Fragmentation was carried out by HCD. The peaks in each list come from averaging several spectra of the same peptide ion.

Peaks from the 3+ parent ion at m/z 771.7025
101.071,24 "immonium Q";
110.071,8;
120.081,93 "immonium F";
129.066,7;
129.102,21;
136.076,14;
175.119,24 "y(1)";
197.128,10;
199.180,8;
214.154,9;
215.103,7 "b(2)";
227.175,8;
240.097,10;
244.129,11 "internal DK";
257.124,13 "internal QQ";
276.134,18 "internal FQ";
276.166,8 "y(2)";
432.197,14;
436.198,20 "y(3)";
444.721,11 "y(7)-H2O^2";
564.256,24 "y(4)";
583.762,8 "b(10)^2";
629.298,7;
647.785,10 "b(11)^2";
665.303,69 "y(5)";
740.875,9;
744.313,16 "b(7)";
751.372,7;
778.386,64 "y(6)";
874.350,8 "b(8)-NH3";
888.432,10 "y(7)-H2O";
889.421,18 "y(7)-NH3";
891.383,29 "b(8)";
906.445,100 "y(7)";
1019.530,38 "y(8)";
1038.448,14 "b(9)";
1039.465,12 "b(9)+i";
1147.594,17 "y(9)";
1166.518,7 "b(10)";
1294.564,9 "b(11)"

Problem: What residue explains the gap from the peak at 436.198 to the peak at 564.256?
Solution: A gap of 128.058 fits glutamine (Q), residue mass 128.059.

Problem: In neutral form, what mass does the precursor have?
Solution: Using (m/z − 1.00728) × 3, the mass is 2312.086 Da.

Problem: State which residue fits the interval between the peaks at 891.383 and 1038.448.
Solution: That is a gap of 147.065, so it matches phenylalanine (F) (residue mass 147.068).

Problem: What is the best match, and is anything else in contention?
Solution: VDDKGNDFFQQIQLTQC[Carbamidomethyl]TR
Estimated confidence: 99%

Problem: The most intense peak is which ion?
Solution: Peak m/z 906.445 -> y(7): the last 7 residues (QLTQCTR), charge 1+.